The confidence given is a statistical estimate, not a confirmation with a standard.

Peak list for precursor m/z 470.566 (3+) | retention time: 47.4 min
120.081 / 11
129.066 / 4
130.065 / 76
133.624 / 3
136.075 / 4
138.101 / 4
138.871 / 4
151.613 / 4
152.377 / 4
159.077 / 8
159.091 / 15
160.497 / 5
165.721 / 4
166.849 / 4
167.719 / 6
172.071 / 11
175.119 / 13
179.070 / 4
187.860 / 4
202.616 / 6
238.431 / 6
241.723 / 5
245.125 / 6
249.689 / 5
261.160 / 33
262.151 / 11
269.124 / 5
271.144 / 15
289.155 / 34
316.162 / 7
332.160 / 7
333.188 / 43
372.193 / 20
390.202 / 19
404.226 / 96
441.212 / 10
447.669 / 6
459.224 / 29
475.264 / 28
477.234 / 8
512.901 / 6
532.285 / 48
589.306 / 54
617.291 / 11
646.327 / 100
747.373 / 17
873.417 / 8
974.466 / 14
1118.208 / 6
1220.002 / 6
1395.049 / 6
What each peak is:
120.081  imm. F
129.066  int GA
159.077  int TG
159.091  imm. W
172.071  int GGG
175.119  y1+
202.616  y4++
245.125  y2-NH3+
261.160  a2+
262.151  y2+
271.144  b2-H2O+
289.155  b2+
316.162  y3-NH3+
333.188  y3+
372.193  b3-H2O+
390.202  b3+
404.226  y4+
459.224  b4-H2O+
475.264  y5+
477.234  b4+
532.285  y6+
589.306  y7+
646.327  y8+
747.373  y9+
Candidates:
1) (ac)-VFTSWTGGGAAASR, 0.85
2) none of these, 0.15
Modified residues: acetylation on the N-terminus
Chemical formula: C62H92N18O20
Monoisotopic mass: 1408.6735 Da
Taxon: Achromobacter lyticus
Precursor neutral mass: 1408.676 Da
Stretches of unproven order: V1-F2

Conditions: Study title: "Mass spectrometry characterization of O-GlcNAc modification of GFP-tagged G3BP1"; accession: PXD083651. Organisms in this study: Homo sapiens and Rattus norvegicus. Sample conditions: strain: H9c2; material: cardiomyoblast cells, GFP-Trap eluate gel band; genotype: overexpression of human EGFP-G3BP1 (adenovirus); dose: MOI 50; time: 24 h after transduction; medium: DMEM with 10% fetal bovine serum; extract: GFP-Trap pull-down, in-gel trypsin digest; fraction: gel bands a-b (~79 kDa doublet). Enzyme used for proteolysis: trypsin. Which instrument and fragmentation? Orbitrap Fusion Lumos and HCD.